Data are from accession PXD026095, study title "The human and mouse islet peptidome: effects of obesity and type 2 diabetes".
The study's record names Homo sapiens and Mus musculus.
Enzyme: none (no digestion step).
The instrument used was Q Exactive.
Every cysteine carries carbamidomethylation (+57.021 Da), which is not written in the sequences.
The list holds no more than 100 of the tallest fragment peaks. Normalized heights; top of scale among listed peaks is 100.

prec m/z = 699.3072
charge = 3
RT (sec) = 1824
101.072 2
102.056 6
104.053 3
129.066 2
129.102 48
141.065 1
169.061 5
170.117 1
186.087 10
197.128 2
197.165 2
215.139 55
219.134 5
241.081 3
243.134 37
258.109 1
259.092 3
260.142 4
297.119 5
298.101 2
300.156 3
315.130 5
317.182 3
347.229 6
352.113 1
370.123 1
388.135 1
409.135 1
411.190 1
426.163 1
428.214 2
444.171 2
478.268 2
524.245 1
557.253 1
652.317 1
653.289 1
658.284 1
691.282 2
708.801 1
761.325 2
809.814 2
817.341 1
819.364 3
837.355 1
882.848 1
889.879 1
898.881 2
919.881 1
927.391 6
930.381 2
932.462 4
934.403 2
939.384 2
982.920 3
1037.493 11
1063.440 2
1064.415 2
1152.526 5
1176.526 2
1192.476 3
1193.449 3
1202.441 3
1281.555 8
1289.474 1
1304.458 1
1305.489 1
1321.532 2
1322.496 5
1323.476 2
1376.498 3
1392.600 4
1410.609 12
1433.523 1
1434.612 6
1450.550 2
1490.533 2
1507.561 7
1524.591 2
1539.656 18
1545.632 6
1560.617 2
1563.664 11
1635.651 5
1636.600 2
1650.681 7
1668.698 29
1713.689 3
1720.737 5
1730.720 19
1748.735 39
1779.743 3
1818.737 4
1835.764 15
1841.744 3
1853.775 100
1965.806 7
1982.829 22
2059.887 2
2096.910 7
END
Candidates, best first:
1. LEGQEEEEDNRDSSMKLS (confidence 0.99)
Chemical formula: C82H134N24O38S | Theoretical neutral mass: 2094.9012 Da | Explained intensity: 63% | Bond coverage: 12 of 17 | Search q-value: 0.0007 | Source protein: Chromogranin-A (CHGA, P10645) | Protein's organism: Homo sapiens
Assigned peaks:
1853.775: y(16)
215.139: a(2)
243.134: b(2)
1668.698: y(14)
1982.829: y(17)
1539.656: y(13)
1835.764: y(16)-H2O
1410.609: y(12)
1037.493: y(9)
186.087: internal GQ
1281.555: y(11)
1965.806: y(17)-NH3
1650.681: y(14)-H2O
102.056: immonium E
347.229: y(3)
927.391: y(16)^2
1152.526: y(10)
297.119: internal EGQ-H2O
219.134: y(2)
315.130: internal EGQ
260.142: internal MK
1392.600: y(12)-H2O
241.081: internal EE-H2O
300.156: b(3)
104.053: immonium M
982.920: y(17)-H2O^2
1779.743: y(15)-NH3
259.092: internal EE
444.171: internal EGQE
939.384: b(16)^2
428.214: b(4)
761.325: y(13)-H2O^2
930.381: b(16)-H2O^2
898.881: y(15)^2
101.072: immonium Q
478.268: y(4)
809.814: b(14)^2
258.109: internal QE
388.135: internal EEE
889.879: y(15)-H2O^2
411.190: b(4)-NH3
370.123: internal EEE-H2O
557.253: b(5)